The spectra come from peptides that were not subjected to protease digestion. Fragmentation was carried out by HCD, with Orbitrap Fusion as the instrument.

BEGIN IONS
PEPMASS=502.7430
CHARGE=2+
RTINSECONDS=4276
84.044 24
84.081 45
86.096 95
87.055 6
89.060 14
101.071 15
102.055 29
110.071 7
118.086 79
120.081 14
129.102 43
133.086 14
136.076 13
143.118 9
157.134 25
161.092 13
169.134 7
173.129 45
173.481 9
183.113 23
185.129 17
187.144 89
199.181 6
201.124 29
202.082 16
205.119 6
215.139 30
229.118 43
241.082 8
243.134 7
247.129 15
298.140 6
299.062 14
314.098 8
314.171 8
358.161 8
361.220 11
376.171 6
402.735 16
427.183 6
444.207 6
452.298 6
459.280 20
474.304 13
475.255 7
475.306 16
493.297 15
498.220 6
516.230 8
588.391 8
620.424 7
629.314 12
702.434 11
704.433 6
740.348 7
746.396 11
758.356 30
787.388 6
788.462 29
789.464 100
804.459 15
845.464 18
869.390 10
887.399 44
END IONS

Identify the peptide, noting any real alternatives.
ALEDSLEEV, high

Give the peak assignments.
118.086 is y1 | 247.129 is y2 | 376.171 is y3 | 185.129 is b2 | 314.171 is b3 | 516.230 is b5 | 629.314 is b6 | 758.356 is b7 | 887.399 is b8 | 229.118 is y2-H2O | 358.161 is y3-H2O | 498.220 is b5-H2O | 740.348 is b7-H2O | 869.390 is b8-H2O | 157.134 is a2 | 84.044 is E-H2O immonium | 86.096 is L/I immonium | 102.055 is E immonium

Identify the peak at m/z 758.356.
For m/z 758.356, the assignment is b7: the first 7 residues (ALEDSLE), charge 1+.

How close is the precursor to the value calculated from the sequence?
That is an error of +0.5 ppm, since the calculated m/z is 502.7428.